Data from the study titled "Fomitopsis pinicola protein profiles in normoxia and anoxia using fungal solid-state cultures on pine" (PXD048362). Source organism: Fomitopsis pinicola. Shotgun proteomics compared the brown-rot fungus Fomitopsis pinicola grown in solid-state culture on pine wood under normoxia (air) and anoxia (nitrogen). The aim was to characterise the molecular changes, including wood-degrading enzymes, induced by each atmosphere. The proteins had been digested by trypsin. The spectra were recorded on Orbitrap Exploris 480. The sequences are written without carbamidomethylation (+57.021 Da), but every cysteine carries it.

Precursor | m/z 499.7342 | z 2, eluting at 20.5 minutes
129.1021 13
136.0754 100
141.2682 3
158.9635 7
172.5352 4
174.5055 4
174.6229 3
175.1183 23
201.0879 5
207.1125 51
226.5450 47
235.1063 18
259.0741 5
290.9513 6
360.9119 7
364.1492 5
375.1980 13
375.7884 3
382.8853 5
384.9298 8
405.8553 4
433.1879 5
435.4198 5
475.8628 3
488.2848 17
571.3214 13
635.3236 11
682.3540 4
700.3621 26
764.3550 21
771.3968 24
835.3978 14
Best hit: YAEM(+15.99)LAER
P(correct): 99%
Mods: oxidation on M4 | Formula: C42H67N11O15S | Theoretical neutral mass: 997.4539 Da | Error: -0.0 ppm | Backbone bonds with an ion: 6 of 7 | Observed mass: 997.454 Da | Order taken from the database: A6-E7
Ion assignments:
- 136.0754: immonium Y
- 175.1183: y(1)
- 201.0879: AE internal
- 207.1125: a(2)
- 235.1063: b(2)
- 364.1492: b(3)
- 375.1980: y(3)
- 488.2848: y(4)
- 571.3214: y(5)-CH4SO
- 635.3236: y(5)
- 700.3621: y(6)-CH4SO
- 764.3550: y(6)
- 771.3968: y(7)-CH4SO
- 835.3978: y(7)